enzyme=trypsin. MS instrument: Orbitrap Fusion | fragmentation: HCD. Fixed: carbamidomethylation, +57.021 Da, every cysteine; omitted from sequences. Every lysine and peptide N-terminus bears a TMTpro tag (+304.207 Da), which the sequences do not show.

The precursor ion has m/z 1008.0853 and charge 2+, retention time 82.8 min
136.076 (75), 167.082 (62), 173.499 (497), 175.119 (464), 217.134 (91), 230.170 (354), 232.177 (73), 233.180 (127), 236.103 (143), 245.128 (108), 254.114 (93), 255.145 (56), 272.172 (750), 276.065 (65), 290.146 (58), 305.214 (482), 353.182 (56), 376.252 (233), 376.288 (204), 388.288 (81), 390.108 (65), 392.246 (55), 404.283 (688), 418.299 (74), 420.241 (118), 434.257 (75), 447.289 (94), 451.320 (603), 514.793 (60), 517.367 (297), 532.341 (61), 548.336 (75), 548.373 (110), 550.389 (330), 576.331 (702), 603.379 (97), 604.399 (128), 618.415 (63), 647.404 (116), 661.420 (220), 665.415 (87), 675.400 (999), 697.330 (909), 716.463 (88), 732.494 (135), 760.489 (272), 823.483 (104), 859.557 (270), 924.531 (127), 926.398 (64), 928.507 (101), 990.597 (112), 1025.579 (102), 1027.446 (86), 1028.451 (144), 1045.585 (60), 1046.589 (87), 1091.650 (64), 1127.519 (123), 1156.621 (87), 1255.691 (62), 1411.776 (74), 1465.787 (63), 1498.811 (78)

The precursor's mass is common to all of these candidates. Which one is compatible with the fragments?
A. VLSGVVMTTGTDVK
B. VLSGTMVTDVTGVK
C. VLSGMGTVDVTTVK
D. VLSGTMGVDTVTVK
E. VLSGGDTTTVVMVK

VLSGVVMTTGTDVK, choice A.

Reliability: 0.99
Fragment ions: 305.214 intact tag | 376.288 a1+ | 404.283 b1+ | 451.320 y1+ | 517.367 b2+ | 550.389 y2+ | 604.399 b3+ | 647.404 y3-H2O+ | 661.420 b4+ | 665.415 y3+ | 732.494 a5+ | 760.489 b5+ | 823.483 y5+ | 859.557 b6+ | 924.531 y6+ | 990.597 b7+ | 1025.579 y7+ | 1091.650 b8+ | 1156.621 y8+ | 1255.691 y9+ | 1411.776 y11+ | 1465.787 b12+ | 1498.811 y12+